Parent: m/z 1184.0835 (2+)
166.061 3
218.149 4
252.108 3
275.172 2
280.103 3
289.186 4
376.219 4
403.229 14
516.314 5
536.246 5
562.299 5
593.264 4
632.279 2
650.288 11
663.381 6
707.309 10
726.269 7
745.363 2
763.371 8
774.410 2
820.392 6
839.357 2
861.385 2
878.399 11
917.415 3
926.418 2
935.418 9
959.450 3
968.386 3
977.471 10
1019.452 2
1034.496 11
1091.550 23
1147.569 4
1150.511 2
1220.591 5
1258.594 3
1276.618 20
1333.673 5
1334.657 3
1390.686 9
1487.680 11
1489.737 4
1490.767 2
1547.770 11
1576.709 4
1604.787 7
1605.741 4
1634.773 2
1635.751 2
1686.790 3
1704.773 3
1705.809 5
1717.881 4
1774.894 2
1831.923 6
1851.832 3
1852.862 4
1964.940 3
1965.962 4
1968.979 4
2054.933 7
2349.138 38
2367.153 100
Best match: no peptide assigned
Measured neutral mass: 2366.152 Da

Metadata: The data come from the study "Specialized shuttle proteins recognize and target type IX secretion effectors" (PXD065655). Sample from Flavobacterium johnsoniae. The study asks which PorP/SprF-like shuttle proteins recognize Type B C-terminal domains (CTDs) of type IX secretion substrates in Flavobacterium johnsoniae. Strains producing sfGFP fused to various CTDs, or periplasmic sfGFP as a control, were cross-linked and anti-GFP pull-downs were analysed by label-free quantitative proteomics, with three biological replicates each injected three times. The sample: strain: CJ1827 (streptomycin-resistant derivative of ATCC 17061); material: cell lysate; medium: Casitone Yeast Extract (CYE); extract: anti-GFP co-immunoprecipitation after DSSO cross-linking. The proteins were cleaved with trypsin. Mass spectrometer used: Q Exactive Plus. Multiply charged fragments may be listed at their singly charged m/z, since the data were charge-deconvoluted.